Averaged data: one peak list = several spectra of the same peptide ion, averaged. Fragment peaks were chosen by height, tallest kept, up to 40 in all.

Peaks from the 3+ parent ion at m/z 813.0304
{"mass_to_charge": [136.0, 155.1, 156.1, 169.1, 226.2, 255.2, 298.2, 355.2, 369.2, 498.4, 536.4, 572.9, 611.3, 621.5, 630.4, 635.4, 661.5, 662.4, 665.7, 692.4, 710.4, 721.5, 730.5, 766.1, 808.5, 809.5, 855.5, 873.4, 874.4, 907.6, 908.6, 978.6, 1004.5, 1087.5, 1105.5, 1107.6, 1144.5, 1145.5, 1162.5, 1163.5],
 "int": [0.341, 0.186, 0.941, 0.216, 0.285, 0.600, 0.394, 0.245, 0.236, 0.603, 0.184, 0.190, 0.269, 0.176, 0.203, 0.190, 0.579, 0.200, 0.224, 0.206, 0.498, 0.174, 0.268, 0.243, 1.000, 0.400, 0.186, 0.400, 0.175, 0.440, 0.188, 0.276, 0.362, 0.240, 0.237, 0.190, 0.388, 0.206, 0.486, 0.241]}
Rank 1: EDDNHVYMTGPAEAVFYGSVVH
Confidence: 99%
Modifications: none
Theoretical neutral mass: 2436.0692 Da
Stretches of unproven order: E1-H5, G18-V20
Peak identities: 156.1 y1+, 255.2 y2+, 498.4 y5+, 661.5 y6+, 808.5 y7+, 907.6 y8+, 978.6 y9+, 1107.6 y10+, 611.3 b5+, 710.4 b6+, 873.4 b7+, 1004.5 b8+, 1105.5 b9+, 1162.5 b10+, 630.4 b11++, 665.7 b12++, 730.5 b13++, 766.1 b14++, 692.4 b6-H2O+, 1087.5 b9-H2O+, 1144.5 b10-H2O+, 621.5 b11-H2O++, 721.5 b13-H2O++, 855.5 b7-H2O+ or y16-H2O++, 136.0 imm Y, 662.4 y6+ isotope, 809.5 y7+ isotope, 874.4 b7+ isotope, 908.6 y8+ isotope, 1163.5 b10+ isotope

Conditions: The sample comes from Zea mays. Spectra were acquired by HCD fragmentation. Fragment masses are of low resolution, good to about 0.5 m/z.